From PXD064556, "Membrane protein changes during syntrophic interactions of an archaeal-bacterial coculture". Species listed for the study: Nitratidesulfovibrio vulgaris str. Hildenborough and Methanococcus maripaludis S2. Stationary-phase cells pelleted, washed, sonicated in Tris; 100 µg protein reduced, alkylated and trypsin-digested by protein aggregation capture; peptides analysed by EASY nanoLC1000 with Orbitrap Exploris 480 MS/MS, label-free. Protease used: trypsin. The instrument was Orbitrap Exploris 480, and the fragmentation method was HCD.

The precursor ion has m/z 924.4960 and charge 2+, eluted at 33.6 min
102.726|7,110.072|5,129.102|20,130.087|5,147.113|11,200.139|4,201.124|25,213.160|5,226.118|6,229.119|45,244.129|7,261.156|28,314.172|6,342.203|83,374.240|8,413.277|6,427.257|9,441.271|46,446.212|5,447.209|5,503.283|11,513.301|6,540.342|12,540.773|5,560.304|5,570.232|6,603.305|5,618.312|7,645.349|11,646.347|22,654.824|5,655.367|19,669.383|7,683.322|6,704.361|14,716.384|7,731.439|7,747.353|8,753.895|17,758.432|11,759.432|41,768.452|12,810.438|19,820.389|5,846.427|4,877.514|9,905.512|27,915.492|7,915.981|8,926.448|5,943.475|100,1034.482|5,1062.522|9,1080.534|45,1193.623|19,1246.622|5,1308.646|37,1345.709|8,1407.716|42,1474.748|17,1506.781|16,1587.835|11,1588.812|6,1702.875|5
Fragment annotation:
y(1) 147.11
y(2) 261.16
y(3) 374.24
y(4) 503.28
y(5) 618.31
y(6) 747.35
y(7) 846.43
y(8) 943.48
y(9) 1080.53
y(9)++ 540.77
y(10) 1193.62
y(11) 1308.65
y(11)++ 654.82
y(12) 1407.72
y(12)++ 704.36
y(13) 1506.78
y(13)++ 753.90
y(14)++ 810.44
b(2) 229.12
b(3) 342.20
b(4) 441.27
b(5) 540.34
b(6) 655.37
b(7) 768.45
b(8) 905.51
b(12) 1345.71
b(13) 1474.75
b(14) 1587.84
y(1)-H2O 129.10
y(1)-NH3 130.09
y(2)-NH3 244.13
y(8)-NH3 926.45
y(9)-H2O 1062.52
a(2) 201.12
a(4) 413.28
a(8) 877.51
prec-H2O++ 915.49
prec-NH3++ 915.98
LV internal 213.16
VVD internal 314.17
LVVD internal 427.26
PVEDEI internal 683.32
immonium H 110.07
Possible peptides:
1) DILVVDLHPVEDEINK	99%
Modifications: none; Calculated mass: 1846.9676 Da; Cleavages seen: 14 of 15; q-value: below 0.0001; Protein: Tetrahydromethanopterin S-methyltransferase subunit B (mtrB, Q6LWZ1); Order not shown by the fragments: D1-I2